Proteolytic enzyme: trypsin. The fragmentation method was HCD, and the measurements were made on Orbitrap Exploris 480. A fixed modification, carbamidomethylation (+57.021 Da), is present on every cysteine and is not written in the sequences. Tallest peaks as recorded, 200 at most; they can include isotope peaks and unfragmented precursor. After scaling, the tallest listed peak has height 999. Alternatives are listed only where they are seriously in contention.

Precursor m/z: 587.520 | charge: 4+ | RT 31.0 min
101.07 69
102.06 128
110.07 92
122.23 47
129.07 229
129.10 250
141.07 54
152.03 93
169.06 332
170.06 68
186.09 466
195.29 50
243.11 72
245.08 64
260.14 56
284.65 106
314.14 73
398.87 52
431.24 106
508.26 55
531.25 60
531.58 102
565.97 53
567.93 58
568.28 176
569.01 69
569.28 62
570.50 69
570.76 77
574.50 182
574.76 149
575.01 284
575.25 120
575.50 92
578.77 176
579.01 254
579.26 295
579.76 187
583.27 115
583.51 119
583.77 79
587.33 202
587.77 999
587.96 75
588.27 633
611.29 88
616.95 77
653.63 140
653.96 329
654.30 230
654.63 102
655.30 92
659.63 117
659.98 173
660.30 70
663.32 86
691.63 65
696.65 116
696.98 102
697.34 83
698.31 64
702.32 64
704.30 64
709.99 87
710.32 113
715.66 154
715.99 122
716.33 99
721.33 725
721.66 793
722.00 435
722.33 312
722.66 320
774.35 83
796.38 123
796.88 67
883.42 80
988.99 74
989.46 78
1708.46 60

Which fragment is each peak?
431.24: y4, 284.65: y5^2+, 697.34: y6, 883.42: y7, 663.32: y11^2+, 796.38: y13^2+, 531.25: y13^3+, 616.95: y15^3+, 659.63: y16^3+, 702.32: y17^3+, 721.33: y18^3+, 186.09: b2, 243.11: b3, 169.06: b2-NH3, 583.27: precursor-NH3^4+, 314.14: internal-QGQ, 101.07: immonium Q, 102.06: immonium E, 110.07: immonium H, 170.06: b2-NH3 M+1, 531.58: y13^3+ M+1, 583.51: precursor-NH3^4+ M+1, 721.66: y18^3+ M+1, 722.00: y18^3+ M+2, 722.33: y18^3+ M+3, 796.88: y13^2+ M+1

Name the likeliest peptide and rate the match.
GQGQQEQHEQGEKWEHGAQR, 99%

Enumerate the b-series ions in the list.
b2 and b3.

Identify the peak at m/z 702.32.
m/z 702.32 corresponds to y17^3+, i.e. the last 17 residues (QQEQHEQGEKWEHGAQR), charge 3+.

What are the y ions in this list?
y4, y5, y6, y7, y11, y13, y15, y16, y17 and y18.

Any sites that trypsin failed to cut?
1 skipped, after K13.